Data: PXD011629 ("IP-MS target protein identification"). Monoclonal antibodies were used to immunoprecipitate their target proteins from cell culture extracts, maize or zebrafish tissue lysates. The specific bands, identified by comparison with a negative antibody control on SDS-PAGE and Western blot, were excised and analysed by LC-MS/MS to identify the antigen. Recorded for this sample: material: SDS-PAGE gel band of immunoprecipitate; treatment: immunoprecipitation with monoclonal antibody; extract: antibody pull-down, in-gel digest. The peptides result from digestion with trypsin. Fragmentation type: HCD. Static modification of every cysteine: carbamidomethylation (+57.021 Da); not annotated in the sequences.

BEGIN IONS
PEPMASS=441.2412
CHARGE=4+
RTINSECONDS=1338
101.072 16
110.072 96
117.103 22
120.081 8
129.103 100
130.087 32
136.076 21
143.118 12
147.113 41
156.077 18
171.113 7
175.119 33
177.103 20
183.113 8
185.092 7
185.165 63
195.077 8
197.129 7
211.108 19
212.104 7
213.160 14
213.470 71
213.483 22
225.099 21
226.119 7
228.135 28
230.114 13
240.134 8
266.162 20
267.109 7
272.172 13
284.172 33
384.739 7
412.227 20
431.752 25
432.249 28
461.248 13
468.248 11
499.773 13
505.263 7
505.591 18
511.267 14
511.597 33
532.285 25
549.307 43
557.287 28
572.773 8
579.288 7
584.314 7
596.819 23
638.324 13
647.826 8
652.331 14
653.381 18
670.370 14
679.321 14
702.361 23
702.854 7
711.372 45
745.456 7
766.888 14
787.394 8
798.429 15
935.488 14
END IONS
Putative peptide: IVQTQKEHQICIHK
Assignment confidence: very strong
Mods: only the fixed ones
Annotated peaks:
- immonium Q, 101.072
- immonium H, 110.072
- y1-H2O, 129.103
- y1-NH3, 130.087
- y1, 147.113
- a2, 185.165
- b2, 213.160
- y2-H2O, 266.162
- y2, 284.172
- y7++, 468.248
- y4, 557.287
- y9++, 596.819
- y10-NH3++, 652.331
- y5, 670.370
- y11-H2O++, 702.361
- y11-NH3++, 702.854
- y11++, 711.372
- y12-NH3++, 766.888
- y6, 798.429
- y7, 935.488